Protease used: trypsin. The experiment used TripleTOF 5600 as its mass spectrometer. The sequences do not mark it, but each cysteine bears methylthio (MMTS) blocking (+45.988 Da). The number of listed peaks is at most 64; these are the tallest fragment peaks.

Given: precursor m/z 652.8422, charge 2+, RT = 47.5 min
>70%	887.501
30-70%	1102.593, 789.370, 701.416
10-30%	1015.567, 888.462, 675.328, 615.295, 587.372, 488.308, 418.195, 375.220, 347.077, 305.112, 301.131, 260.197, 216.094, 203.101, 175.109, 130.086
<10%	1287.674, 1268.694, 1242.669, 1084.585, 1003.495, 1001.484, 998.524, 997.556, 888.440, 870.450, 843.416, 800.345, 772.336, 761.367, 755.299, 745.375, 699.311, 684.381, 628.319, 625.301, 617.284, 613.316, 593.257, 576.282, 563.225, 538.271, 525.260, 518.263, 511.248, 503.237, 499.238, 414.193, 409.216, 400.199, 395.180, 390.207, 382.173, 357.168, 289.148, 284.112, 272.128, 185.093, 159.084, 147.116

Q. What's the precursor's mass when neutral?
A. The expression (m/z − 1.00728) × 2 evaluates to 1303.670 Da.

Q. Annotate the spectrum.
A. 147.116 [y1], 260.197 [y2], 375.220 [y3], 488.308 [y4], 587.372 [y5], 701.416 [y6], 887.501 [y7], 1015.567 [y8], 1102.593 [y9], 203.101 [b2], 418.195 [b4], 130.086 [y1-NH3], 684.381 [y6-NH3], 997.556 [y8-H2O], 998.524 [y8-NH3], 1084.585 [y9-H2O], 185.093 [b2-H2O], 272.128 [b3-H2O], 800.345 [b7-NH3], 175.109 [a2], 301.131 [WN internal], 400.199 [WNV internal]

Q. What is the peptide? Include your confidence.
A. TTSQWNVLDLK - 99%

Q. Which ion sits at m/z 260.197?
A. Ion: y2. m/z: 260.197. Corresponds to the last 2 residues (LK), charge 1+.